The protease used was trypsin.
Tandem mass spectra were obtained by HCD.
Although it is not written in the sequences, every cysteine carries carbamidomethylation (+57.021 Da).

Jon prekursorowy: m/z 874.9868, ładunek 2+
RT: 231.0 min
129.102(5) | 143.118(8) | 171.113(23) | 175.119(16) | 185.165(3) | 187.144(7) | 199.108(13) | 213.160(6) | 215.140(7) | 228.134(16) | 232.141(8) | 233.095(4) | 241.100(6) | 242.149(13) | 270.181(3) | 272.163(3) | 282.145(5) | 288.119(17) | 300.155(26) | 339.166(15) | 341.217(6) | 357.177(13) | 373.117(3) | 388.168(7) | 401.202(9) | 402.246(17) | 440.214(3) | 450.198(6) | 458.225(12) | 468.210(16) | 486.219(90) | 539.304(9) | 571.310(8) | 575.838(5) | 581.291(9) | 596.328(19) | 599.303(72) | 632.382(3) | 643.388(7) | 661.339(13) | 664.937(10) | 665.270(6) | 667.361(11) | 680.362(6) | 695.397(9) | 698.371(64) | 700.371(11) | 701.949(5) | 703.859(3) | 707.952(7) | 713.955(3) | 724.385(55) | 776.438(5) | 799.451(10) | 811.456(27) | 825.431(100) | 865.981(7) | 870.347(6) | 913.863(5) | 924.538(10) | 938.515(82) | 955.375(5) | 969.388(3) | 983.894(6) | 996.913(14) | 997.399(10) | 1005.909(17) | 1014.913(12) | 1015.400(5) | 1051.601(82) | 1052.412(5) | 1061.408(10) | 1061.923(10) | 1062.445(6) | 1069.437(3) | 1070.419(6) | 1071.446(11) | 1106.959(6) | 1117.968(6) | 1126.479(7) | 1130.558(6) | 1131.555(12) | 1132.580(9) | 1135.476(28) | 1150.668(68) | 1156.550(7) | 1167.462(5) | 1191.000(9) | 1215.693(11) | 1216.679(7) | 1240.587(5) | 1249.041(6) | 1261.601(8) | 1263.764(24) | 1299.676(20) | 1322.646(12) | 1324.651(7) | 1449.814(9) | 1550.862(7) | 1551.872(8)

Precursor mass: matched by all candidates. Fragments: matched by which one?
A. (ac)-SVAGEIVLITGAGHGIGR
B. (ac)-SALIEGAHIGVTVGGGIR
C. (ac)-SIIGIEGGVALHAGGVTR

Answer: A

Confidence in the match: confident
Marked peaks:
m/z 825.431: y9
m/z 486.219: b5
m/z 938.515: y10
m/z 1051.601: y11
m/z 599.303: b6
m/z 1150.668: y12
m/z 698.371: b7
m/z 724.385: y8
m/z 811.456: b8
m/z 300.155: b3
m/z 1263.764: y13
m/z 171.113: internal-VA
m/z 596.328: y6
m/z 402.246: y4
m/z 228.134: internal-VAG
m/z 468.210: b5-H2O
m/z 175.119: y1
m/z 339.166: b4-H2O
m/z 357.177: b4
m/z 458.225: a5
m/z 667.361: y7
m/z 924.538: b9
m/z 1449.814: y15
m/z 539.304: y5
m/z 581.291: b6-H2O
m/z 232.141: y2
m/z 571.310: a6
m/z 143.118: internal-VA-CO
m/z 865.981: prec-H2O²⁺
m/z 187.144: internal-IT-CO
m/z 215.140: internal-IT
m/z 213.160: internal-IV
m/z 680.362: b7-H2O
m/z 575.838: y12²⁺
m/z 282.145: b3-H2O
m/z 185.165: internal-IV-CO
m/z 632.382: y13²⁺
m/z 272.163: a3